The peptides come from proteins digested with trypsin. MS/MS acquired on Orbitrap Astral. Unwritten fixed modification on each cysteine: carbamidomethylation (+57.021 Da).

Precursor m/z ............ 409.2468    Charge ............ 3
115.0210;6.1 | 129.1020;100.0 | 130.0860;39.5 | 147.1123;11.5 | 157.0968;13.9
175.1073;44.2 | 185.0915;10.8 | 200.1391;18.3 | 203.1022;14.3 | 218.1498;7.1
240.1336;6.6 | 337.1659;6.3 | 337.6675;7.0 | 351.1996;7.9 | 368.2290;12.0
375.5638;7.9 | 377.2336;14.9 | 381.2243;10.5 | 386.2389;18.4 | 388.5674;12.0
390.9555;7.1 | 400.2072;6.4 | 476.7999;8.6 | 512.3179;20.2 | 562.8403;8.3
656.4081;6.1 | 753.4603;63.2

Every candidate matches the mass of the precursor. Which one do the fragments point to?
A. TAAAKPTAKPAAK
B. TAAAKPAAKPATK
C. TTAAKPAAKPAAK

Final answer: C, TTAAKPAAKPAAK.

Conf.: 0.99
Annotated peaks:
y1-H2O: 129.10
y1-NH3: 130.09
y1: 147.11
a2: 175.11
b2-H2O: 185.09
y2-H2O: 200.14
b2: 203.10
y2: 218.15
int PAA: 240.13
y4-H2O: 368.23
y12+++: 375.56
y8++: 377.23
y4: 386.24
y10++: 476.80
y11++: 512.32
y12++: 562.84
y7: 656.41
y8: 753.46